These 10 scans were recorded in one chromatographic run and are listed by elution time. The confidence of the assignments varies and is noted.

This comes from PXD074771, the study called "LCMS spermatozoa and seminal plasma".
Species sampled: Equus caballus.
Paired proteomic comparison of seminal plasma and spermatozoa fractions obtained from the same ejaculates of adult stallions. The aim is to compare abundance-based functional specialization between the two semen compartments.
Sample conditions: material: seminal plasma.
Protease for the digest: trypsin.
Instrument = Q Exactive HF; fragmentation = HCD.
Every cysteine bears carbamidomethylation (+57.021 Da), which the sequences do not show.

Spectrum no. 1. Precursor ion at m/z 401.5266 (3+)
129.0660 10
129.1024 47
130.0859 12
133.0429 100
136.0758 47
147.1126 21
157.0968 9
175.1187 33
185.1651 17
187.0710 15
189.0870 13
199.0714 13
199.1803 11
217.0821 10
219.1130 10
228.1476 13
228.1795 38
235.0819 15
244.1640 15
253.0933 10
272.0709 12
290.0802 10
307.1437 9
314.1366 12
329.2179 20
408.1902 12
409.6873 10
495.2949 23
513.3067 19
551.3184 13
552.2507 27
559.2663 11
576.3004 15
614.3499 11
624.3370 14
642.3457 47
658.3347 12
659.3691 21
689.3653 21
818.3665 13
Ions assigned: -
Possible sequences: no peptide assigned
Measured neutral mass: 1201.558 Da

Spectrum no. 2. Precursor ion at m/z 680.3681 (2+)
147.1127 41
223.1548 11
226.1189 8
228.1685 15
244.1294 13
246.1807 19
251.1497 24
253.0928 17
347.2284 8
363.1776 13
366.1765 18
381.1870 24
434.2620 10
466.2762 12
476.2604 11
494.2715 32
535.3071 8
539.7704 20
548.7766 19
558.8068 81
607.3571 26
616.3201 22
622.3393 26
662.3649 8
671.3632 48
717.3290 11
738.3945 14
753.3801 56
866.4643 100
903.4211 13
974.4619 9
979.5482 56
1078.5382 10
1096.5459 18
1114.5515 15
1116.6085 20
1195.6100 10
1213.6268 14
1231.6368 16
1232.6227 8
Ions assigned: 147.1127: y1 +K | 246.1807: y2 +V | 347.2284: y3 +T | 434.2620: y4 +S | 535.3071: y5 +T | 622.3393: y6 +S | 753.3801: y7 +M | 866.4643: y8 +L | 979.5482: y9 +L | 1116.6085: y10 +H | 558.8068: y10++ | 1231.6368: y11 +D | 616.3201: y11++ | 244.1294: b2 +KD | 381.1870: b3 +H | 494.2715: b4 +L | 607.3571: b5 +L | 738.3945: b6 +M | 1114.5515: b10 | 1213.6268: b11 +V | 228.1685: y2-H2O | 226.1189: b2-H2O | 363.1776: b3-H2O | 476.2604: b4-H2O | 1096.5459: b10-H2O | 548.7766: b10-H2O++ | 1195.6100: b11-H2O | 466.2762: a4 | 671.3632: precursor-H2O++ | 223.1548: HL-CO internal | 251.1497: HL internal | 253.0928: DH internal | 366.1765: DHL internal
Possible sequences:
- KDHLLMSTSTVK (99%)
Calculated monoisotopic mass: 1358.7228 Da; Measured neutral mass: 1358.722 Da

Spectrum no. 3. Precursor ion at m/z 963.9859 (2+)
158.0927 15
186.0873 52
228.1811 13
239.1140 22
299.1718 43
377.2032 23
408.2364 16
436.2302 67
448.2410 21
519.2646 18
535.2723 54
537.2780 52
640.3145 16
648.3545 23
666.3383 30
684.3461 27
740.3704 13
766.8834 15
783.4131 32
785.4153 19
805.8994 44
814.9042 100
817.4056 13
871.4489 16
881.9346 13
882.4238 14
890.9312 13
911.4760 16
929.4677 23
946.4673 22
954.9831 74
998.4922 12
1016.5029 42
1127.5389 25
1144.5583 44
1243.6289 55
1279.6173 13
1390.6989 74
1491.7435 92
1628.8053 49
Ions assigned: 377.2032: y3 +TEK | 448.2410: y4 +A | 535.2723: y5 +S | 648.3545: y6 +L | 785.4153: y7 +H | 929.4677: y9 +GS | 1016.5029: y10 +S | 1144.5583: y11 +Q | 1243.6289: y12 +V | 1390.6989: y13 +F | 1491.7435: y14 +T | 1628.8053: y15 +H | 814.9042: y15++ | 871.4489: y16++ +I | 186.0873: b2 +NA | 299.1718: b3 +I | 436.2302: b4 +H | 537.2780: b5 +T | 684.3461: b6 +F | 783.4131: b7 +V | 911.4760: b8 +Q | 1279.6173: b12 | 640.3145: b12++ | 740.3704: b14++ +LS | 890.9312: b17++ +ATE | 1127.5389: y11-NH3 | 805.8994: y15-H2O++ | 519.2646: b5-H2O | 666.3383: b6-H2O | 766.8834: b15-H2O++ | 817.4056: b16-H2O++ | 881.9346: b17-H2O++ | 882.4238: b17-NH3++ | 158.0927: a2 | 408.2364: a4 | 954.9831: precursor-H2O++ | 239.1140: HT internal
Possible sequences:
- NAIHTFVQSGSHLSATEK (99%)
Calculated monoisotopic mass: 1925.9595 Da; Measured neutral mass: 1925.957 Da

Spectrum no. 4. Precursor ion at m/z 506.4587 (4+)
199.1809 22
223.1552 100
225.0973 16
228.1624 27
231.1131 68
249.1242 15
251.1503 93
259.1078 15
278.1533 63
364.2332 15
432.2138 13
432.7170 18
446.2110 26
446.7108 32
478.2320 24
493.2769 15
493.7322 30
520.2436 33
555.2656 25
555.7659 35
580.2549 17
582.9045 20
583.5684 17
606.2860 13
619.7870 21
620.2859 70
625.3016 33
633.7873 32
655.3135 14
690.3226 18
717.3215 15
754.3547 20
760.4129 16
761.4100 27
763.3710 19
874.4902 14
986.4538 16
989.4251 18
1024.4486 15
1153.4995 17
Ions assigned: 580.2549: y4 | 717.3215: y5 +H | 986.4538: y8 +PAT | 493.7322: y8++ | 582.9045: y15+++ | 259.1078: b2-H2O | 249.1242: a2
Possible sequences:
- EFGMSHCGMPATHCCLK (90%)
Calculated monoisotopic mass: 2021.8039 Da; Measured neutral mass: 2021.806 Da

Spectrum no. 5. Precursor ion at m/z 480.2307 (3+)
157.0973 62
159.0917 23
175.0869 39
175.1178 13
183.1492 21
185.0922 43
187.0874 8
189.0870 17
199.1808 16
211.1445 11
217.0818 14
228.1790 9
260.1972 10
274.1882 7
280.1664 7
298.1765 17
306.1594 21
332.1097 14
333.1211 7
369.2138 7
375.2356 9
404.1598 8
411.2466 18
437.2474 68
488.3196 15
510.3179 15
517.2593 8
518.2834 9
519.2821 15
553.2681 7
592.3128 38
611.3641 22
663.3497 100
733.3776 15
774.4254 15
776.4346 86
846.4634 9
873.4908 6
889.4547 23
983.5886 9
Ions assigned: 175.1178: y1 +R | 274.1882: y2 +V | 411.2466: y3 +H | 510.3179: y4 +V | 611.3641: y5 +T | 774.4254: y6 +Y | 889.4547: y7 +D | 553.2681: y9++ +SE | 306.1594: a2 | 159.0917: W immonium
Possible sequences:
- FWSEDYTVHVR (99%)
Calculated monoisotopic mass: 1437.6677 Da; Measured neutral mass: 1437.670 Da

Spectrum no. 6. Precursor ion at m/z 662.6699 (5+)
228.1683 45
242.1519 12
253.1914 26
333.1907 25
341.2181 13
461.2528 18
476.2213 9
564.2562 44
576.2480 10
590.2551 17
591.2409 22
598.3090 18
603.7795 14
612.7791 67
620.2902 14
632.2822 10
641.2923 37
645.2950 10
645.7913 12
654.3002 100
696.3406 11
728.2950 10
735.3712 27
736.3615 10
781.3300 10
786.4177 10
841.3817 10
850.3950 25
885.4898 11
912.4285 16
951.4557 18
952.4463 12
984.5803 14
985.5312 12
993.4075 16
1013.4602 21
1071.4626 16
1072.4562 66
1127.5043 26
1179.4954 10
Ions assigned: 951.4557: y8 | 850.3950: y14++ | 841.3817: y14-H2O++ | 1072.4562: y18-H2O++
Possible sequences:
- CPGNCDNGLCTNSCEYEDLVSNCDSLKK (60%)
Measured neutral mass: 3308.313 Da

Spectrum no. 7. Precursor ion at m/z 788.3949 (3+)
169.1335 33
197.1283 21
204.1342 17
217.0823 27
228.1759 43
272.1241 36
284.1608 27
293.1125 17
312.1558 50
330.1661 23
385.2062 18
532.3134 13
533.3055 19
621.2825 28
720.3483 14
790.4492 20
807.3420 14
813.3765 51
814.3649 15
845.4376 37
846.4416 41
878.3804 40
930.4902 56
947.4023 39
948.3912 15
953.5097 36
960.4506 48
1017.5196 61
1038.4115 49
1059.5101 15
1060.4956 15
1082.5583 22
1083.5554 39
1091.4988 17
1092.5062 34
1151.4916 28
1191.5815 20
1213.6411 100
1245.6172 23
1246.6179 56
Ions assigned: -
Possible sequences: unidentified
Measured neutral mass: 2362.163 Da

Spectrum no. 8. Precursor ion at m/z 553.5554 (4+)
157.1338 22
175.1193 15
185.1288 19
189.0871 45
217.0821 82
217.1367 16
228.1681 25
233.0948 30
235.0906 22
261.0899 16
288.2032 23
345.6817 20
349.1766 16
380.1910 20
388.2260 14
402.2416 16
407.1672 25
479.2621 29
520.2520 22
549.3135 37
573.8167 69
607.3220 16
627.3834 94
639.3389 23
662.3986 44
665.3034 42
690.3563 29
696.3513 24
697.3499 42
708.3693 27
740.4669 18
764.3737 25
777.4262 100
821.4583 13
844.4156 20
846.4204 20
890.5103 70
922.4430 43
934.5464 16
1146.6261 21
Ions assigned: 175.1193: y1 +R | 288.2032: y2 +I | 627.3834: y5 +PLE | 740.4669: y6 +I | 1146.6261: y10 | 573.8167: y10++ | 380.1910: b3 +HEI | 479.2621: b4 +V | 607.3220: b5 +Q | 708.3693: b6 +T | 821.4583: b7 +L | 934.5464: b8 +L | 639.3389: b11++ +MPD | 690.3563: b6-H2O | 345.6817: b6-H2O++ | 407.1672: PDGH internal | 520.2520: PDGHI internal
Possible sequences:
- HEIVQTLLMPDGHIPLEIR (99%)
Calculated monoisotopic mass: 2210.1882 Da; Measured neutral mass: 2210.192 Da

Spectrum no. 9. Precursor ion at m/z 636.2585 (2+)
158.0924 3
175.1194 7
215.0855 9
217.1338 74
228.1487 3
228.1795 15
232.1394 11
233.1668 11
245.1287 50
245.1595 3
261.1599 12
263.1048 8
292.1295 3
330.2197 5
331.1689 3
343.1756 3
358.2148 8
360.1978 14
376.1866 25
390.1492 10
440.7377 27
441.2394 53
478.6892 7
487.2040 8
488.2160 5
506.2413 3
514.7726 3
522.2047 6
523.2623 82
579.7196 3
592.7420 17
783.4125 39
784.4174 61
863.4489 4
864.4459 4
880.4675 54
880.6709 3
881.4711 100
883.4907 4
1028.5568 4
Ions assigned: -
Possible sequences: unknown
Measured neutral mass: 1270.502 Da

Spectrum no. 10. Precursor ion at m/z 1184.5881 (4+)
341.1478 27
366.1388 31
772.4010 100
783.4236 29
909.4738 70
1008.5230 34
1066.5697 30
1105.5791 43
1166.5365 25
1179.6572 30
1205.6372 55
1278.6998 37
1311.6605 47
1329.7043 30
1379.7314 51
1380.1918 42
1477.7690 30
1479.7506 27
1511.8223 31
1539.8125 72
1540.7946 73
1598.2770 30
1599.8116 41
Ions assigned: -
Possible sequences: unassigned
Measured neutral mass: 4734.323 Da